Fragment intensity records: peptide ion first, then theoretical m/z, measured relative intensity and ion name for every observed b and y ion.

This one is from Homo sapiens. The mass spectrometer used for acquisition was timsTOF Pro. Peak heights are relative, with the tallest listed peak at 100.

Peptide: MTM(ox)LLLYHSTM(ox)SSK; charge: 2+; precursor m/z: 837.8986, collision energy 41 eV
#1 233.095 [40.6] <b2>
#2 321.177 [15.9] <y3>
#3 380.131 [30.9] <b3>
#4 468.212 [19.9] <y4>
#5 493.215 [67.5] <b4>
#6 569.260 [28.5] <y5>
#7 606.299 [100.0] <b5>
#8 656.292 [40.2] <y6>
#9 719.383 [43.9] <b6>
#10 793.351 [72.4] <y7>
#11 882.446 [8.9] <b7>
#12 956.414 [29.3] <y8>
#13 1019.505 [10.2] <b8>
#14 1069.498 [48.0] <y9>
#15 1106.537 [16.3] <b9>
#16 1182.582 [19.9] <y10>
#17 1295.666 [21.9] <y11>
#18 1441.652 [4.1] <b12>
#19 1543.750 [15.4] <y13>

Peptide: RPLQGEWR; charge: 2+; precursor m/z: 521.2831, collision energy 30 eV
#1 254.161 [11.7] <b2>
#2 361.198 [64.8] <y2>
#3 367.245 [25.5] <b3>
#4 495.304 [23.9] <b4>
#5 547.262 [19.8] <y4>
#6 552.325 [43.7] <b5>
#7 675.321 [47.0] <y5>
#8 681.368 [100.0] <b6>
#9 788.405 [32.4] <y6>
#10 867.447 [36.0] <b7>
#11 885.458 [27.5] <y7>

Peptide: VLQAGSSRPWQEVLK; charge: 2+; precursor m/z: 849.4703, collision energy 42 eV
#1 213.160 [74.0] <b2>
#2 260.197 [100.0] <y2>
#3 341.218 [37.5] <b3>
#4 359.265 [27.1] <y3>
#5 412.255 [61.5] <b4>
#6 469.277 [79.2] <b5>
#7 488.308 [97.9] <y4>
#8 556.309 [46.9] <b6>
#9 616.366 [64.6] <y5>
#10 799.442 [46.9] <b8>
#11 802.446 [33.3] <y6>
#12 899.499 [45.8] <y7>
#13 1210.633 [61.5] <b11>
#14 1286.685 [52.1] <y11>
#15 1339.675 [10.4] <b12>
#16 1357.722 [22.9] <y12>
#17 1438.744 [10.4] <b13>

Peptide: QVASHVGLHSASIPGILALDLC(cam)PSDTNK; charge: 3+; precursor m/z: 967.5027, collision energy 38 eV
#1 261.156 [36.6] <y2>
#2 362.203 [18.1] <y3>
#3 477.230 [33.5] <y4>
#4 508.767 [31.9] <b10^2>
#5 544.286 [26.8] <b11^2>
#6 564.262 [52.7] <y5>
#7 581.774 [28.7] <y10^2>
#8 587.802 [44.5] <b12^2>
#9 622.331 [17.7] <b6>
#10 644.344 [34.6] <b13^2>
#11 661.315 [100.0] <y6>
#12 673.835 [26.4] <y12^2>
#13 679.352 [13.0] <b7>
#14 692.870 [20.5] <b14^2>
#15 721.381 [24.4] <b15^2>
#16 777.923 [28.7] <b16^2>
#17 807.414 [30.7] <y15^2>
#18 821.346 [23.6] <y7>
#19 834.465 [22.8] <b17^2>
#20 869.984 [44.9] <b18^2>
#21 926.526 [35.0] <b19^2>
#22 934.430 [9.4] <y8>
#23 984.039 [17.3] <b20^2>
#24 1040.581 [21.3] <b21^2>
#25 1049.457 [9.1] <y9>
#26 1120.596 [28.3] <b22^2>
#27 1140.089 [16.5] <y22^2>
#28 1162.541 [22.0] <y10>
#29 1169.123 [28.3] <b23^2>
#30 1174.596 [17.7] <b12>
#31 1189.623 [21.3] <y23^2>
#32 1212.639 [20.1] <b24^2>
#33 1233.578 [25.6] <y11>
#34 1287.680 [26.4] <b13>
#35 1320.676 [20.5] <b26^2>
#36 1337.187 [9.8] <y26^2>
#37 1346.662 [4.3] <y12>
#38 1516.768 [16.9] <y14>

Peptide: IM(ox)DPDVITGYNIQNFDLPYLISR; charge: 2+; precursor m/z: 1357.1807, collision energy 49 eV
#1 262.151 [57.6] <y2>
#2 375.235 [100.0] <y3>
#3 588.233 [21.7] <b5>
#4 687.302 [43.4] <b6>
#5 748.435 [41.5] <y6>
#6 800.386 [59.4] <b7>
#7 861.519 [39.6] <y7>
#8 901.434 [45.3] <b8>
#9 976.546 [34.9] <y8>
#10 1123.615 [20.8] <y9>
#11 1365.716 [50.0] <y11>
#12 1592.843 [50.9] <y13>

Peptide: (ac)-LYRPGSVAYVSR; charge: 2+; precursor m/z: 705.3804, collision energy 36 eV
#1 475.266 [51.4] <b3>
#2 524.283 [39.2] <y4>
#3 595.320 [70.3] <y5>
#4 629.341 [71.6] <b5>
#5 716.373 [28.4] <b6>
#6 781.420 [13.5] <y7>
#7 815.441 [44.6] <b7>
#8 838.442 [86.5] <y8>
#9 886.478 [100.0] <b8>
#10 935.495 [68.9] <y9>
#11 1049.542 [14.9] <b9>
#12 1148.610 [83.8] <b10>